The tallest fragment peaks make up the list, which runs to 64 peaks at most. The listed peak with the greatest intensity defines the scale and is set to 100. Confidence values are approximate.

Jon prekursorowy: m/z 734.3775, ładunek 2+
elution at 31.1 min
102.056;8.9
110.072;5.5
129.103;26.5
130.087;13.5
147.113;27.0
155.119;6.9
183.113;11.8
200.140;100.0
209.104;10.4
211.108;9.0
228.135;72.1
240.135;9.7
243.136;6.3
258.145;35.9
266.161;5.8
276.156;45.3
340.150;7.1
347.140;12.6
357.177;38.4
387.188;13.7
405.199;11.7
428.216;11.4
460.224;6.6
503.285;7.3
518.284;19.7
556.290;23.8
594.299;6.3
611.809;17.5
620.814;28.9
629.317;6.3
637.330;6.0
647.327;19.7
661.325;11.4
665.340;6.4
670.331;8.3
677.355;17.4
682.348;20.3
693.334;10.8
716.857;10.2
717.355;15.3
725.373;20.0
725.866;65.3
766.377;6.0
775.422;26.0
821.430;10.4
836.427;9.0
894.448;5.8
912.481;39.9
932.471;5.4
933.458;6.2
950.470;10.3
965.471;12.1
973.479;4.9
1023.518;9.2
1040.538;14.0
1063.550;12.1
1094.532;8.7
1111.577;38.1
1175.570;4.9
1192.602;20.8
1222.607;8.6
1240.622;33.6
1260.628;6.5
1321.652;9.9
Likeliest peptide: NLEAQHKELEEK 0.99
Mods: none | Calculated monoisotopic mass: 1466.7365 Da | Precursor error: +2.7 ppm | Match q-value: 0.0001 | Protein: Septin-7 (SEPTIN7, Q16181) | Residues: 389-400 | Protein's organism: Homo sapiens
Identified fragments: [(102.06, "imm(E)"), (110.07, "imm(H)"), (129.10, "y1-H2O"), (130.09, "y1-NH3"), (147.11, "y1"), (200.14, "a2"), (211.11, "b2-NH3"), (228.14, "b2"), (243.14, "internal-LE"), (258.15, "y2-H2O"), (266.16, "internal-HK"), (276.16, "y2"), (340.15, "b3-NH3"), (357.18, "b3"), (387.19, "y3-H2O"), (405.20, "y3"), (428.22, "b4"), (518.28, "y4"), (556.29, "y9++"), (611.81, "y10-H2O++"), (620.81, "y10++"), (629.32, "y5-H2O"), (647.33, "y5"), (661.33, "b11++"), (665.34, "a6"), (677.36, "y11++"), (693.33, "b6"), (725.37, "p-H2O++"), (725.87, "p-NH3++"), (775.42, "y6"), (821.43, "b7"), (912.48, "y7"), (950.47, "b8"), (1023.52, "y8-NH3"), (1040.54, "y8"), (1063.55, "b9"), (1111.58, "y9"), (1175.57, "b10-NH3"), (1192.60, "b10"), (1222.61, "y10-H2O"), (1240.62, "y10"), (1321.65, "b11")]

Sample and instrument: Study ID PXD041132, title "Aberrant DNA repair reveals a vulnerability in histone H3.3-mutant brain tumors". The biological material was derived from Homo sapiens. Conditions of this sample: strain: U2OS; material: cells (histone gel bands from total extract). The protease here was trypsin. How were the spectra acquired? On Q Exactive HF, using HCD.